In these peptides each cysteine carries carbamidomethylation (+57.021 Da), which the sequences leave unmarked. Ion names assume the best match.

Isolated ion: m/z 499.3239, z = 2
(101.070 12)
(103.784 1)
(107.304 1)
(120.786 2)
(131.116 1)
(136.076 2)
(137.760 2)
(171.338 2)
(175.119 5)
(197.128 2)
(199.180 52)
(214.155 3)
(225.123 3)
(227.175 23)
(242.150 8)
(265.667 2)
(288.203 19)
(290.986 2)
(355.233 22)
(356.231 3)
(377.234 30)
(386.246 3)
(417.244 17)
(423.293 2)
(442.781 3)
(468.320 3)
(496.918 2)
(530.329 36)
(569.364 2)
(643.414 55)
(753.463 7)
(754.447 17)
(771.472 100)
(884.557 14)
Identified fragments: y(1) (175.119), y(2) (288.203), y(3) (417.244), y(4) (530.329), y(4) 2+ (265.667), y(5) (643.414), y(6) (771.472), y(7) (884.557), y(7) 2+ (442.781), b(2) (227.175), b(3) (355.233), b(4) (468.320), y(6)-H2O (753.463), y(6)-NH3 (754.447), y(6)-H2O 2+ (377.234), a(2) (199.180), internal-LQ-CO (214.155), internal-LQ (242.150), Q immonium (101.070)
ID: LLQLLELR
Confidence: 99%
Elemental formula: C46H84N12O12; Error: +0.1 ppm; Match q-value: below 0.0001; Protein's organism: Ferrimicrobium acidiphilum; Order not shown by the fragments: none

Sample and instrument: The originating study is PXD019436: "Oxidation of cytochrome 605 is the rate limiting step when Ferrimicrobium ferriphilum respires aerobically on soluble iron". The material is from Ferrimicrobium acidiphilum DSM 19497. Conditions of this sample: strain: DSM 19497; material: cells. Cleaved with trypsin. The measurements used Orbitrap Fusion as the mass spectrometer and HCD for fragmentation.